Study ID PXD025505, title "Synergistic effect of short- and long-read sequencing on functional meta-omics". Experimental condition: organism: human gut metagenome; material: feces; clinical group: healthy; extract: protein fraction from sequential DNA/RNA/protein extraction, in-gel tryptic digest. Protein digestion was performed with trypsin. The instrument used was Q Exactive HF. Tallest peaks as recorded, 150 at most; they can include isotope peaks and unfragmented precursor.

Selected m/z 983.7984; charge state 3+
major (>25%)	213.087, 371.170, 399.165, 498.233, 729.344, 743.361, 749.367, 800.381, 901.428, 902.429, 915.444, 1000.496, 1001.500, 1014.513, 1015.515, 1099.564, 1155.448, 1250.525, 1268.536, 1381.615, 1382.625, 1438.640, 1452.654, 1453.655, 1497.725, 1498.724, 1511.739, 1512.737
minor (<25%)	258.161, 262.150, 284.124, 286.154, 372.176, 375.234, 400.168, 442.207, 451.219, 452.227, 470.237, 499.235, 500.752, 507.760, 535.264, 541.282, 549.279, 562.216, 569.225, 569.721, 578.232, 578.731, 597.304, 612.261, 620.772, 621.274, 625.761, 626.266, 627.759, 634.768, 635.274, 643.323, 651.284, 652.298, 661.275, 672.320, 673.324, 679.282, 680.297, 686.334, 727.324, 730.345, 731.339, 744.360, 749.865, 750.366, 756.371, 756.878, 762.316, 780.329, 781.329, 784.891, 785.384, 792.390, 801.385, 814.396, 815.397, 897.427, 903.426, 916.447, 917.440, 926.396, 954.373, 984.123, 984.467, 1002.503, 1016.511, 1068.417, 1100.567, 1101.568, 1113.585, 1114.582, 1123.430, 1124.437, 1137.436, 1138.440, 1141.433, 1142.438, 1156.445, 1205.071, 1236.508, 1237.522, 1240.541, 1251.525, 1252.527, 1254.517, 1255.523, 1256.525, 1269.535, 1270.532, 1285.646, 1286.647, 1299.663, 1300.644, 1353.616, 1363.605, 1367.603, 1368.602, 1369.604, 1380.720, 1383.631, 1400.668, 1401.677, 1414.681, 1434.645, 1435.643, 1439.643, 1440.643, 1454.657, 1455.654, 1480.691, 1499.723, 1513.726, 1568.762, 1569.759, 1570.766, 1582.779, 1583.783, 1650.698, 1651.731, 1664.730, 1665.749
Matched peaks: 262.150 -> y2 +SR; 375.234 -> y3 +I; 535.264 -> y4 +C[+57.0215]; 672.320 -> y5 +H; 729.344 -> y6 +G; 800.381 -> y7 +A; 901.428 -> y8 +T; 451.219 -> y8^2; 1000.496 -> y9 +V; 500.752 -> y9^2; 1099.564 -> y10 +V; 1285.646 -> y11 +W; 643.323 -> y11^2; 1400.668 -> y12 +D; 1497.725 -> y13 +P; 749.367 -> y13^2; 1568.762 -> y14 +A; 679.282 -> b6; 780.329 -> b7 +T; 954.373 -> b8 +C[+71.0371]; 1068.417 -> b10 +GG; 1155.448 -> b11 +S; 578.232 -> b11^2; 1268.536 -> b12 +L; 634.768 -> b12^2; 1381.615 -> b13 +I; 1452.654 -> b14 +A; 1664.730 -> b16 +PD; 541.282 -> y10-H2O^2; 1480.691 -> y13-NH3; 661.275 -> b6-H2O; 762.316 -> b7-H2O; 1137.436 -> b11-H2O; 569.225 -> b11-H2O^2; 1250.525 -> b12-H2O; 625.761 -> b12-H2O^2; 1363.605 -> b13-H2O; 1434.645 -> b14-H2O; 651.284 -> a6; 1240.541 -> a12; 1353.616 -> a13; 213.087 -> PD internal; 258.161 -> WV-CO internal; 284.124 -> APD internal; 286.154 -> WV internal; 399.165 -> PDW internal; 498.233 -> PDWV internal; 597.304 -> PDWVV internal; 400.168 -> PDW internal iso1; 499.235 -> PDWV internal iso1; 578.731 -> b11^2 iso1; 626.266 -> b12-H2O^2 iso1; 635.274 -> b12^2 iso1; 673.324 -> y5 iso1; 730.345 -> y6 iso1; 749.865 -> y13^2 iso1; 750.366 -> y13^2 iso2; 781.329 -> b7 iso1; 801.385 -> y7 iso1; 902.429 -> y8 iso1; 903.426 -> y8 iso2; 1001.500 -> y9 iso1; 1002.503 -> y9 iso2; 1100.567 -> y10 iso1; 1101.568 -> y10 iso2; 1138.440 -> b11-H2O iso1; 1156.445 -> b11 iso1; 1251.525 -> b12-H2O iso1; 1252.527 -> b12-H2O iso2; 1269.535 -> b12 iso1; 1270.532 -> b12 iso2; 1286.647 -> y11 iso1; 1382.625 -> b13 iso1; 1383.631 -> b13 iso2; 1401.677 -> y12 iso1; 1435.643 -> b14-H2O iso1; 1453.655 -> b14 iso1; 1454.657 -> b14 iso2; 1455.654 -> b14 iso3; 1498.724 -> y13 iso1; 1499.723 -> y13 iso2; 1569.759 -> y14 iso1; 1570.766 -> y14 iso2
First choice: SGSFYHTC[+71.0371]GGSLIAPDWVVTAGHC[+57.0215]ISR 0.90
Mods: propionamide on C8 and carbamidomethylation on C24
Theoretical neutral mass: 2948.3698 Da
Share of listed intensity explained: 64%
Bond coverage: 19 of 26
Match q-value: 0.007
Neutral mass: 2948.373 Da
Residues the ladder does not order: S1-H6, S26-R27